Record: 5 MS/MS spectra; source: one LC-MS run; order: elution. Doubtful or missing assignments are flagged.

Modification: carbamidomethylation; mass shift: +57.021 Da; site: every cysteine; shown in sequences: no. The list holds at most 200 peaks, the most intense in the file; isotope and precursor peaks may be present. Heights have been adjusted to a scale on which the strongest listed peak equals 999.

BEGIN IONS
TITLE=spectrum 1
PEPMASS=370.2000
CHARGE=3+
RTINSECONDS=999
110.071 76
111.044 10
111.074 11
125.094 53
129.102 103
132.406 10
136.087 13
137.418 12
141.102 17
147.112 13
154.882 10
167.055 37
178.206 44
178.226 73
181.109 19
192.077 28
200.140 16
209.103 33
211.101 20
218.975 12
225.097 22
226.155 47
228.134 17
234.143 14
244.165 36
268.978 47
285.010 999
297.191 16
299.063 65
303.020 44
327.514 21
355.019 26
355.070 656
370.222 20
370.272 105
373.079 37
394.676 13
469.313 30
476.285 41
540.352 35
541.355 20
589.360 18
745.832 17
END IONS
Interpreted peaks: imm. H 110.071, imm. H isotope 111.074, y1-H2O 129.102, y1 147.112, a2 181.109, b2 209.103, y2 234.143, y3 476.285, y4 589.360
Sequences that fit: {"AHSSHLK[GG]SK": "90%"}
Molecular formula: C46H77N17O15

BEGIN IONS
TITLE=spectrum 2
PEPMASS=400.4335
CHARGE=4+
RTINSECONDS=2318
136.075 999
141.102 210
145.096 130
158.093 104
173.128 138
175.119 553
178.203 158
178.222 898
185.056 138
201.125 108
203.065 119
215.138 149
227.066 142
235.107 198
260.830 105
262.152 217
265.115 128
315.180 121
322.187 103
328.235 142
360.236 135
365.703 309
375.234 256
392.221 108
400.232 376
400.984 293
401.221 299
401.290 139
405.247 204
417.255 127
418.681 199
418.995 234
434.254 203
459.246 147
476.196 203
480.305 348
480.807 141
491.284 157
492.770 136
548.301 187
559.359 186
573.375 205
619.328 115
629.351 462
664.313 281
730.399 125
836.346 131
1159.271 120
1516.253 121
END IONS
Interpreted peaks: imm. Y 136.075, y1-NH3 158.093, y1 175.119, a2 328.235, y7++ 418.681, y3 434.254, y8++ 476.196, y5 664.313, y7 836.346
Sequences that fit: {"K[GG]IYEDGDDDMKR": "85%", "something unlisted": "15%"}
Molecular formula: C65H103N19O26S

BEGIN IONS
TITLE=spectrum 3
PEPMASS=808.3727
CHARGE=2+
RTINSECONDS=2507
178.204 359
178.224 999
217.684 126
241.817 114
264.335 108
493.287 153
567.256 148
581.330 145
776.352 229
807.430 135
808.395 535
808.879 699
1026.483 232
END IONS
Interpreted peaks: y6 776.352, y8 1026.483
Sequences that fit: {"SMEK[GG]HIEEDEVR": "60%", "something unlisted": "40%"}

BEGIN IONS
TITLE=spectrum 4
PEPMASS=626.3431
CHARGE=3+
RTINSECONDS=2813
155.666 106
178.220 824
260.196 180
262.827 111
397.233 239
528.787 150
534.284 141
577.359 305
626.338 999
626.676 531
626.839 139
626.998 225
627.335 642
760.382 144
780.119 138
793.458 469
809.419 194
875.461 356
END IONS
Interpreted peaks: y2 260.196, y7++ 397.233, prec+++ 626.338, prec+++ isotope 626.676, y7 793.458, b14++ 809.419
Sequences that fit: {"K[GG]AEVEGKDLPEHAVLK": "40%", "KAEVEGK[GG]DLPEHAVLK": "20%", "something unlisted": "40%"}
The doubt is over which residue is modified.

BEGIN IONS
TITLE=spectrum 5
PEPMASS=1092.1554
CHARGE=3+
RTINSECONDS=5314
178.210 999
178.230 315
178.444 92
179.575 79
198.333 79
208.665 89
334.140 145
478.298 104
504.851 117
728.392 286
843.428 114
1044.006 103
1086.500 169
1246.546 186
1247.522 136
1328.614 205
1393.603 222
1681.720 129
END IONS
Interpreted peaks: b3 334.140, y7 728.392, y8 843.428, y10 1086.500, y11 1246.546, y12 1393.603, y14 1681.720
Sequences that fit: {"AFDANTMTSAEK[GG]VLCQFCDQDPAQDAVK": "90%"}
Molecular formula: C136H212N38O50S3

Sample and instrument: Taxonomy: Homo sapiens. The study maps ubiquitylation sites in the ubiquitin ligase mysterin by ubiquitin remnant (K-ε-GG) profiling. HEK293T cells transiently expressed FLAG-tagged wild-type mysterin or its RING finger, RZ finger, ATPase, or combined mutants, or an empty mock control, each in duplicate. Experimental condition: strain: HEK293T; material: cells; genotype: mysterin wild type overexpression; extract: K-ε-GG ubiquitin remnant peptide enrichment. Digestion: trypsin. Acquired on Orbitrap Fusion Lumos with HCD.